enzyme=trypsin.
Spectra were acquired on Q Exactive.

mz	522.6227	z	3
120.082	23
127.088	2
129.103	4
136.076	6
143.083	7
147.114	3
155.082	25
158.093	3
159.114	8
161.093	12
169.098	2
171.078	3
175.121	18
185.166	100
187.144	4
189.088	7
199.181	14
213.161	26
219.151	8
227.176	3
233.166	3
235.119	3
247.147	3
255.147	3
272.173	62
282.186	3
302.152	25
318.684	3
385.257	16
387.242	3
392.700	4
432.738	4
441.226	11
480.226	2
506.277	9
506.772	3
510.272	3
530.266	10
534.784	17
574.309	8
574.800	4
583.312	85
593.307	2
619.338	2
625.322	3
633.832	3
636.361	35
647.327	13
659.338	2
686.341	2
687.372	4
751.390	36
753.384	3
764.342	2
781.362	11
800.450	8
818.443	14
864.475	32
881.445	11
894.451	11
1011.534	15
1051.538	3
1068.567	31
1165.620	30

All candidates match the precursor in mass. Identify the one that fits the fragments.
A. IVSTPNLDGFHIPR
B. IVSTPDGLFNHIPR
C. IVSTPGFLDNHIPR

C, IVSTPGFLDNHIPR. Ion matches (b and y): 9 for A, 11 for B and 16 for C.

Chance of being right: 0.99
Fragment annotation:
175.12  y(1) +R
272.17  y(2) +P
385.26  y(3) +I
636.36  y(5) +NH
318.68  y(5) 2+
751.39  y(6) +D
864.48  y(7) +L
432.74  y(7) 2+
1011.53  y(8) +F
506.28  y(8) 2+
1068.57  y(9) +G
534.78  y(9) 2+
1165.62  y(10) +P
583.31  y(10) 2+
633.83  y(11) 2+ +T
213.16  b(2) +IV
158.09  y(1)-NH3
255.15  y(2)-NH3
619.34  y(5)-NH3
1051.54  y(9)-NH3
574.31  y(10)-H2O 2+
574.80  y(10)-NH3 2+
625.32  y(11)-NH3 2+
282.19  b(3)-H2O
687.37  b(13)-H2O 2+
185.17  a(2)
127.09  internal PG-CO
155.08  internal PG
161.09  internal ST-CO
171.08  internal ST-H2O
189.09  internal ST
302.15  internal PGF
480.23  internal LDNH
530.27  internal PGFLD
120.08  imm F